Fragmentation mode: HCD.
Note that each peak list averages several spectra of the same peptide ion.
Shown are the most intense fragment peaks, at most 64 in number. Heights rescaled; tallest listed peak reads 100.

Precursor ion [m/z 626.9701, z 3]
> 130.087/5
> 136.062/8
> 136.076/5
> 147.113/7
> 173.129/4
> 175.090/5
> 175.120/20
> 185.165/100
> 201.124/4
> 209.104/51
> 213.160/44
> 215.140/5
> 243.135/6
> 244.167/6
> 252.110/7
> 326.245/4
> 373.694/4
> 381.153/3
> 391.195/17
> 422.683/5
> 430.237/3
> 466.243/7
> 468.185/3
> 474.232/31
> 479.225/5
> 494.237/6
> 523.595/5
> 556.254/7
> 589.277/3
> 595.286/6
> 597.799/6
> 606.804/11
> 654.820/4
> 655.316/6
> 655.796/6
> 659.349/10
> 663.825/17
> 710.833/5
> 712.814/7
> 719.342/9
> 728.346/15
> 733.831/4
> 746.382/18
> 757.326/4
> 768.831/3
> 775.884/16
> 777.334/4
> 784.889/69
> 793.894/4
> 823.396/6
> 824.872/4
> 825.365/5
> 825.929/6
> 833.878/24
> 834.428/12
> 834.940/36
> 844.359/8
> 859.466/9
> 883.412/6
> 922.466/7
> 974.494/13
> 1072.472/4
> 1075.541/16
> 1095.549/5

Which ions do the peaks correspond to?
173.129 int. IS-CO, 175.120 y1, 185.165 a2, 201.124 int. IS, 213.160 b2, 215.140 int. LE-CO, 243.135 int. LE, 252.110 int. NH, 326.245 b3, 373.694 y7-H3PO4++, 381.153 int. ENH, 391.195 y3, 422.683 y7++, 430.237 y8-H3PO4++, 468.185 int. NHTD, 474.232 y4-H3PO4, 479.225 y8++, 494.237 int. LENH, 556.254 y14+++, 589.277 y15+++, 606.804 y11-H3PO4++, 655.796 y11++, 659.349 y6-H3PO4, 663.825 y12-H3PO4++, 712.814 y12++, 728.346 y13-H3PO4++, 746.382 y7-H3PO4, 757.326 y6, 777.334 y13++, 784.889 y14-H3PO4++, 824.872 y14-H2O++, 825.365 y14-NH3++, 833.878 y14++, 834.428 y15-H3PO4++, 844.359 y7, 859.466 y8-H3PO4, 883.412 y15++, 922.466 b8, 974.494 y9-H3PO4, 1072.472 y9, 1075.541 y10-H3PO4

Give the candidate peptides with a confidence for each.
IVLENHTDISGKT(+79.97)SER [0.85]; or IVLENHTDISGKTS(+79.97)ER [0.10]